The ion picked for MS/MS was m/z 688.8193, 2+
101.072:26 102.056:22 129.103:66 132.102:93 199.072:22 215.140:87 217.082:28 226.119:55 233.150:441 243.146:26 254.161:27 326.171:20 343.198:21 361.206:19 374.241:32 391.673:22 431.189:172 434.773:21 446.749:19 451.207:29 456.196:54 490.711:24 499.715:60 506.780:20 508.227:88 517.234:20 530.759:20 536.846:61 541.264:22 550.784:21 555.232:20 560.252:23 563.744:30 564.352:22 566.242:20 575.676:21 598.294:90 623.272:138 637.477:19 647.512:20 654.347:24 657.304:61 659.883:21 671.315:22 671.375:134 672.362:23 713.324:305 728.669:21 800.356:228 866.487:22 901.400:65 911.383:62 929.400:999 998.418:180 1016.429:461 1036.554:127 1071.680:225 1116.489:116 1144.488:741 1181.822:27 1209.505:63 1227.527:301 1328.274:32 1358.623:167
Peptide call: SPREQDSESQTL
Chance of being right: 0.99
Modified residues: none | Monoisotopic mass: 1375.6216 Da | Intensity explained: 72% | Cleavages seen: 7 of 11 | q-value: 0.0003 | Protein match: Caspase-8 (CASP8, Q14790) | Residues: 211-222 | Taxon: Homo sapiens | Order not shown by the fragments: S1-Q5
Identified fragments:
- y1, 132.102
- y2, 233.150
- y3, 361.206
- b5, 598.294
- b6, 713.324
- b7, 800.356
- b8, 929.400
- b9, 1016.429
- b10, 1144.488
- b11++, 623.272
- y2-H2O, 215.140
- y3-H2O, 343.198
- y5-NH3, 560.252
- b7-H2O++, 391.673
- b8-H2O, 911.383
- b8-H2O++, 456.196
- b9-H2O, 998.418
- b9-H2O++, 499.715
- b10-H2O++, 563.744
- b11-H2O, 1227.527
- a8, 901.400
- a10, 1116.489
- internal-SE-H2O, 199.072
- internal-SE, 217.082
- internal-PR, 254.161
- immonium Q, 101.072
- immonium E, 102.056

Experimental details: The sample derives from Homo sapiens. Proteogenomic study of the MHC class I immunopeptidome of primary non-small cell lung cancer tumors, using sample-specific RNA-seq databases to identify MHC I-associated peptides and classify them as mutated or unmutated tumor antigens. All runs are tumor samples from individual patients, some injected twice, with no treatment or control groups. Recorded for this sample: material: lung tumor tissue; clinical group: non-small cell lung carcinoma; extract: MHC class I immunoprecipitation (W6/32), eluted peptides. The peptides under study were measured in the absence of a protease digestion step. The experiment used orbitrap as its mass spectrometer.